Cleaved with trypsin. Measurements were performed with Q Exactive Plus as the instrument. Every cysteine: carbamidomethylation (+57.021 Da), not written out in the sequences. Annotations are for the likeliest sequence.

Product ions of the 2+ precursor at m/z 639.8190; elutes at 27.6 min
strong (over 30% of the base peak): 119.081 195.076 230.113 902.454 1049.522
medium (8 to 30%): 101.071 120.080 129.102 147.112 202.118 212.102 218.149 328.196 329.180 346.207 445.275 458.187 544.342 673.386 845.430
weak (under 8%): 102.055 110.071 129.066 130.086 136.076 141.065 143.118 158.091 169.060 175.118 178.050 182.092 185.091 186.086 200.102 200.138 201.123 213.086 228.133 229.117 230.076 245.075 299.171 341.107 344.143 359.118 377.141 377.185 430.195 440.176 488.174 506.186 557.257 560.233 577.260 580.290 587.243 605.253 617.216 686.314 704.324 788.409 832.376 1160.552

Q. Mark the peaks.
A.
| m/z | ion |
|---|---|
| 230.113 | b2 |
| 1049.522 | y10 |
| 902.454 | y9 |
| 445.275 | y4 |
| 346.207 | y3 |
| 120.080 | imm F |
| 329.180 | y3-NH3 |
| 218.149 | y2 |
| 328.196 | y3-H2O |
| 129.102 | y1-H2O |
| 147.112 | y1 |
| 101.071 | imm Q |
| 212.102 | b2-H2O |
| 673.386 | y6 |
| 845.430 | y8 |
| 202.118 | a2 |
| 544.342 | y5 |
| 377.141 | int(FGGD) |
| 130.086 | y1-NH3 |
| 359.118 | int(GGDE) |
| 228.133 | int(VQ) |
| 580.290 | y11-H2O²⁺ |
| 245.075 | int(DE) |
| 213.086 | b2-NH3 |
| 788.409 | y7 |
| 230.076 | int(GGD) |
| 102.055 | imm E |
| 200.138 | y2-H2O |
| 200.102 | int(QA) |
| 201.123 | y2-NH3 |
| 1160.552 | y11-NH3 |
| 344.143 | int(DEV) |
| 229.117 | int(EV) |
| 299.171 | int(VQA) |

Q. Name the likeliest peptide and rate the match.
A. TQFGGDEVVQAK
Conf.: 0.99

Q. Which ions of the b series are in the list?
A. b2.

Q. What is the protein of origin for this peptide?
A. malate dehydrogenase (PTTT1_LOCUS33336, A0A8J9SQU9), residues 168 to 179.